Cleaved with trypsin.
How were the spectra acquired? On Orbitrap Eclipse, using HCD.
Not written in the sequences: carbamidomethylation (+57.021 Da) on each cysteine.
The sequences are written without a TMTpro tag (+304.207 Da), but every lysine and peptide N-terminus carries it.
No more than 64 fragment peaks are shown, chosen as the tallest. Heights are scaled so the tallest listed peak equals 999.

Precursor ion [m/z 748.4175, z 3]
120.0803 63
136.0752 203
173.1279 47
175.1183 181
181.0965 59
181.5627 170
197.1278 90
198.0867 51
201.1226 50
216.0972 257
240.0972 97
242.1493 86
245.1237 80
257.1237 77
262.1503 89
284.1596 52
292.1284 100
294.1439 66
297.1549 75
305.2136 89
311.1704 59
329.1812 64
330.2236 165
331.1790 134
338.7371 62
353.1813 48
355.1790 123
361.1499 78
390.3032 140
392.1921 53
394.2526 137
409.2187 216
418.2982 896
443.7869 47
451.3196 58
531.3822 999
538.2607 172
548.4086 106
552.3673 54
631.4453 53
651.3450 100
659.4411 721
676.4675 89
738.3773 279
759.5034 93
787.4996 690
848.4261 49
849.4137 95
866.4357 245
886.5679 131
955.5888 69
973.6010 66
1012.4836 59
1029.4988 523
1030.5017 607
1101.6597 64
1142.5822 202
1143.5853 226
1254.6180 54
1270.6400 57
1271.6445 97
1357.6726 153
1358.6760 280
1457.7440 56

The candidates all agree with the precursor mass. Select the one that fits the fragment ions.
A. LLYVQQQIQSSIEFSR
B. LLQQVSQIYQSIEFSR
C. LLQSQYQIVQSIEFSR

B

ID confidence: high, 99%
Fragment ions:
175.1183	y1
262.1503	y2
409.2187	y3
538.2607	y4
651.3450	y5
738.3773	y6
866.4357	y7
1029.4988	y8
1142.5822	y9
1270.6400	y10
1357.6726	y11
418.2982	b1
531.3822	b2
659.4411	b3
787.4996	b4
886.5679	b5
973.6010	b6
1101.6597	b7
245.1237	y2-NH3
392.1921	y3-NH3
848.4261	y7-H2O
849.4137	y7-NH3
955.5888	b6-H2O
390.3032	a1
631.4453	a3
759.5034	a4
173.1279	int SI-CO
198.0867	int SQ-H2O
201.1226	int SI
216.0972	int SQ
242.1493	int LQ
257.1237	int QQ
292.1284	int YQ
311.1704	int SQI-H2O
329.1812	int SQI
120.0803	F immonium
136.0752	Y immonium
305.2136	tag ion
1030.5017	y8 isotope
1143.5853	y9 isotope